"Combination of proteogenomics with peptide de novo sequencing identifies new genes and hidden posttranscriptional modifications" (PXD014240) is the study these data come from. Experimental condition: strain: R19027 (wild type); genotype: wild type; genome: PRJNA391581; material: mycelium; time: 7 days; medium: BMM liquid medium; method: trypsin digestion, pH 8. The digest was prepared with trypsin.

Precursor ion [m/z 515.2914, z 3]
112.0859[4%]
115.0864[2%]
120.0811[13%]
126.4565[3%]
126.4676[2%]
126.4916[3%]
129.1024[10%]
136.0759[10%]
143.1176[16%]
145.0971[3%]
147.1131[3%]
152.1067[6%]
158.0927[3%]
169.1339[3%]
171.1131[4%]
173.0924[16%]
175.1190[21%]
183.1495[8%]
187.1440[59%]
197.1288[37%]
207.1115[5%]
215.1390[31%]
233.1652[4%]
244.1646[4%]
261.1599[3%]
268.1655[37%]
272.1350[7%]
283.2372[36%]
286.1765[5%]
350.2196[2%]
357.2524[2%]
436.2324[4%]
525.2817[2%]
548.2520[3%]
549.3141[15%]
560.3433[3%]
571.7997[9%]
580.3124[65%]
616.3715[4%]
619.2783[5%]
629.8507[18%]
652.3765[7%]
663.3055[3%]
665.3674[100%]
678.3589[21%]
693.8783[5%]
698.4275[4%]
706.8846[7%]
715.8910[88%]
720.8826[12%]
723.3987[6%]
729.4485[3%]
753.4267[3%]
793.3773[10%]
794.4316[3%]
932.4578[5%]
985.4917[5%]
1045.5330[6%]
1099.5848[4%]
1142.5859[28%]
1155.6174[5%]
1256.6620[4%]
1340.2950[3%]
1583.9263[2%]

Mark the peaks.
- 112.0859: immonium R-NH3
- 120.0811: immonium F
- 143.1176: AV-CO internal
- 145.0971: TA-CO internal
- 158.0927: y1-NH3
- 171.1131: AV internal
- 173.0924: TA internal
- 175.1190: y1
- 187.1440: a2
- 197.1288: b2-H2O
- 215.1390: b2
- 233.1652: LF-CO internal
- 261.1599: LF internal
- 268.1655: b3-H2O
- 272.1350: y2-NH3
- 286.1765: b3
- 436.2324: y3
- 549.3141: y4
- 571.7997: y9-NH3++
- 580.3124: y9++
- 629.8507: y10++
- 665.3674: y11++
- 678.3589: y5
- 706.8846: y12-H2O++
- 715.8910: y12++
- 793.3773: y6
- 932.4578: y7-NH3
- 1045.5330: y8-NH3
- 1142.5859: y9-NH3

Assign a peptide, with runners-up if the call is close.
1. ITAVPLRDELFNR (prob. 99%)

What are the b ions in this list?
b2 and b3.

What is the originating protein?
Uncharacterized protein (SMACR_09166, A0A8S8ZWZ9), residues 652 to 664.

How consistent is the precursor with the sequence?
Since the calculated m/z is 515.2912, the error works out to +0.4 ppm.